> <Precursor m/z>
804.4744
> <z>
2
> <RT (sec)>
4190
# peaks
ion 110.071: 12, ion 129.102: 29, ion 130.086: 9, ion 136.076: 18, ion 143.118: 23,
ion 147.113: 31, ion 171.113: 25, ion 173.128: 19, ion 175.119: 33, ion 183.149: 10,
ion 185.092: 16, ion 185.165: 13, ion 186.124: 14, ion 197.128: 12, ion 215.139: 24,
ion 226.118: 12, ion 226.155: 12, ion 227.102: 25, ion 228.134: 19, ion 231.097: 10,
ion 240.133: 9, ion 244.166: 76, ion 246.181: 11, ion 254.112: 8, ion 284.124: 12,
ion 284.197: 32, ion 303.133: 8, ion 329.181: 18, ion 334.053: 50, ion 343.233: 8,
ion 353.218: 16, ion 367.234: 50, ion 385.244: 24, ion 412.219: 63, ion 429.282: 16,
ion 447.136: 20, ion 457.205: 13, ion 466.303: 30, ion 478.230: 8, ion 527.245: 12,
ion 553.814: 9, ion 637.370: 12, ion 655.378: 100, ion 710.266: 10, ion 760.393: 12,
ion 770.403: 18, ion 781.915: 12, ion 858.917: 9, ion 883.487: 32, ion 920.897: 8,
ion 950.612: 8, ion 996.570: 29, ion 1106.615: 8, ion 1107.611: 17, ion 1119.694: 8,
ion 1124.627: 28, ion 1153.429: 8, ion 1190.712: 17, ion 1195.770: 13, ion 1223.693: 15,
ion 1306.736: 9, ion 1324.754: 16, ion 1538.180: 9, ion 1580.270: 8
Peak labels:
* 147.113 = y1+
* 244.166 = y2+
* 429.282 = y4+
* 655.378 = y6+
* 770.403 = y7+
* 883.487 = y8+
* 996.570 = y9+
* 1124.627 = y10+
* 1223.693 = y11+
* 1324.754 = y12+
* 171.113 = b2+
* 284.197 = b3+
* 385.244 = b4+
* 129.102 = y1-H2O+
* 130.086 = y1-NH3+
* 226.155 = y2-H2O+
* 637.370 = y6-H2O+
* 1106.615 = y10-H2O+
* 1107.611 = y10-NH3+
* 553.814 = y10-H2O++
* 1306.736 = y12-H2O+
* 367.234 = b4-H2O+
* 466.303 = b5-H2O+
* 143.118 = a2+
* 186.124 = GK internal
* 197.128 = LT-H2O internal
* 215.139 = LT internal
* 227.102 = PE internal
* 228.134 = VQ internal
* 284.124 = PEG internal
* 329.181 = TVQ internal
* 412.219 = PEGK internal
Best candidate: GLLTVQILDPEGKPK
Probability: 99%
Mods: none | Calculated mass: 1606.9294 Da | Backbone bonds with an ion: 11 of 14 | Species: Homo sapiens | Residues whose order the peaks leave open: G1-L2, P10-E11, G12-K13

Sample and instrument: Taxonomy: Homo sapiens. Sample details: clinical group: histologically normal; time: adult; material: colon; extract: basic reversed-phase peptide fractionation; method: basic reversed-phase fractionation, LTQ Orbitrap Elite; fraction: 11. Precursor fragmentation: HCD.